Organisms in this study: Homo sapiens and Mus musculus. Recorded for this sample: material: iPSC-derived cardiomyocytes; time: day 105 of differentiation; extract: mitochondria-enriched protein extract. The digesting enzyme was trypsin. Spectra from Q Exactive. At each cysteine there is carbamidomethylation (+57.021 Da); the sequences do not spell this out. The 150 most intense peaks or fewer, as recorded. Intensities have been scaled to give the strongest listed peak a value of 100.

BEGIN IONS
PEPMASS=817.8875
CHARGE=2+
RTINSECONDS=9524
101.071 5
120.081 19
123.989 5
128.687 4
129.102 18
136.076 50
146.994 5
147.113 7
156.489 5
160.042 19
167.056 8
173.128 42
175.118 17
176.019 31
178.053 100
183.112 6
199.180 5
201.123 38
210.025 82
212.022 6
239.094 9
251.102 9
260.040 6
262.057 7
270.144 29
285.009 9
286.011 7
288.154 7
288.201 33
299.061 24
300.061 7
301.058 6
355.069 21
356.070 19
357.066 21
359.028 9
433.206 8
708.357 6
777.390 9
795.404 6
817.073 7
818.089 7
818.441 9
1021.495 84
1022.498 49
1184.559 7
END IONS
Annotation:
y1 +R 175.12
y2 +L 288.20
y6 708.36
y7 +S 795.40
y9 +PE 1021.50
y10 +Y 1184.56
b2 +SI 201.12
b3 +S 288.15
y7-H2O 777.39
b2-H2O 183.11
b3-H2O 270.14
b4-H2O 433.21
a2 173.13
int(SY) 251.10
immonium F 120.08
immonium Y 136.08
y9+i 1022.50
Best match: SISYYPESASFDLR (confidence 0.99)
Formula: C74H107N17O25
Monoisotopic mass: 1633.7624 Da
Precursor mass error: -1.2 ppm
Bonds covered: 8 of 13
From protein: Protein ATP1B4 (ATP1B4, Q9UN42)
Location: 281-294
Observed mass: 1633.760 Da
Order not shown by the fragments: S1-I2, P6-E7, A9-D12